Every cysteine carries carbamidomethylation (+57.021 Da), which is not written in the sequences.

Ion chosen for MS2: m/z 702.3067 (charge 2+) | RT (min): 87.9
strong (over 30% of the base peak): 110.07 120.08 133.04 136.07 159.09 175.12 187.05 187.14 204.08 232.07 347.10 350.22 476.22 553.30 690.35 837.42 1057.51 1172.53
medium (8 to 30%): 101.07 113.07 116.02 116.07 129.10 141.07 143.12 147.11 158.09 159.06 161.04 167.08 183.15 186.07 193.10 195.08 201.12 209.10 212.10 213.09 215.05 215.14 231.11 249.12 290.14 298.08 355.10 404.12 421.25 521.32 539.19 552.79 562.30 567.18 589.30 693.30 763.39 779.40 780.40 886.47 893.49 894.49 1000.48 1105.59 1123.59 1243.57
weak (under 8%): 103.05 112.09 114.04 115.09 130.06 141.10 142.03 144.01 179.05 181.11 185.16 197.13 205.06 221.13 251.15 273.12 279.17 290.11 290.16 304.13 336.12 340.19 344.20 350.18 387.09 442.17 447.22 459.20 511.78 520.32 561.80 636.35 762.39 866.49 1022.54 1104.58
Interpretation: CADGYFTLWDR
Chance of being right: 99%
Mods: only the fixed ones | Error: +0.9 ppm | Share of listed intensity explained: 53% | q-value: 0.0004
Interpreted peaks: imm(R-NH3) at 112.09, imm(F) at 120.08, a1 at 133.04, imm(Y) at 136.07, y1-NH3 at 158.09, imm(W) at 159.09, y1 at 175.12, TL-CO internal at 187.14, TL-H2O internal at 197.13, a2 at 204.08, TL internal at 215.14, FT-CO internal at 221.13, FT-H2O internal at 231.11, b2 at 232.07, FT internal at 249.12, y2-NH3 at 273.12, y2 at 290.14, DGY internal at 336.12, b3 at 347.10, b4 at 404.12, y3-NH3 at 459.20, y3 at 476.22, a5 at 539.19, b5 at 567.18, y4 at 589.30, y5 at 690.35, prec-H2O 2+ at 693.30, y6 at 837.42, y7 at 1000.48, y8 at 1057.51, y9 at 1172.53, y10 at 1243.57

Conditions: Sample organism: Brugia malayi. Experimental condition: material: microfilariae; time: microfilariae; treatment: PNGase F deglycosylation in 18O water; extract: total tryptic peptides (no enrichment). The enzyme used for digestion was trypsin. Spectra from Q Exactive, fragmentation method HCD.